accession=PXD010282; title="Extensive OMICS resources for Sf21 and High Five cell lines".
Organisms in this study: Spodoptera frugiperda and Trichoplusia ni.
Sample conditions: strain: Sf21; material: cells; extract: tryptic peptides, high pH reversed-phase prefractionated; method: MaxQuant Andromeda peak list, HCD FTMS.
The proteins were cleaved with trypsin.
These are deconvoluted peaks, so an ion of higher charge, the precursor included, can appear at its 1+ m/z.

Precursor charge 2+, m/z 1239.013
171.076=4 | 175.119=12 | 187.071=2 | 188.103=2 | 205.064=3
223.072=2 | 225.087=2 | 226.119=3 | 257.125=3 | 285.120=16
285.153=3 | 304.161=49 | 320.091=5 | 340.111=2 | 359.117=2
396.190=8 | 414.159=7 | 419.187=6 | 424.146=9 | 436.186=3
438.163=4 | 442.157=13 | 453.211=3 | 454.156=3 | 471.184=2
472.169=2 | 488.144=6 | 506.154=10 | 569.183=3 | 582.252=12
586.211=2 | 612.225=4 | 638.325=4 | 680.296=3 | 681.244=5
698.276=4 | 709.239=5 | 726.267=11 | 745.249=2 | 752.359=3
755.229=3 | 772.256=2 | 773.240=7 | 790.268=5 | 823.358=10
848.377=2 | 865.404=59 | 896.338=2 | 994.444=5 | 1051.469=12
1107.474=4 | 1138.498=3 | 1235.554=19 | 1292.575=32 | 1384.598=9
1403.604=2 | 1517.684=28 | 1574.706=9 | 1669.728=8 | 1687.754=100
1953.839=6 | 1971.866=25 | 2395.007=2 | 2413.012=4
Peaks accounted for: {"y1": 175.119, "y2": 304.161, "y3": 419.187, "y4": 582.252, "y6": 752.359, "y7": 865.404, "y8": 994.444, "y9": 1051.469, "y10": 1138.498, "y11": 1235.554, "y12": 1292.575, "y14": 1517.684, "y15": 1574.706, "y16": 1687.754, "y19": 1971.866, "b2": 187.071, "b4": 359.117, "b5": 506.154, "b8": 790.268, "y7-NH3": 848.377, "y13-NH3": 1403.604, "y19-H2O": 1953.839, "b5-CH4SO": 442.157, "b5-H2O": 488.144, "b7-CH4SO": 612.225, "b8-CH4SO": 726.267, "b8-H2O": 772.256, "b8-NH3": 773.240, "b10-CH4SO": 896.338, "internal P[+15.9949]G": 171.076, "internal GM[+15.9949]": 205.064, "internal PQ": 226.119, "internal P[+15.9949]GN": 285.120, "internal DGM[+15.9949]": 320.091, "internal P[+15.9949]GPQ": 396.190, "internal P[+15.9949]GPQG": 453.211}
Candidate: GEDGM[+15.9949]P[+15.9949]GNP[+15.9949]GPQGPSGEP[+15.9949]GIYDER
Est. probability: 70%
Other candidates: something else - 30%
Observed mass: 2476.011 Da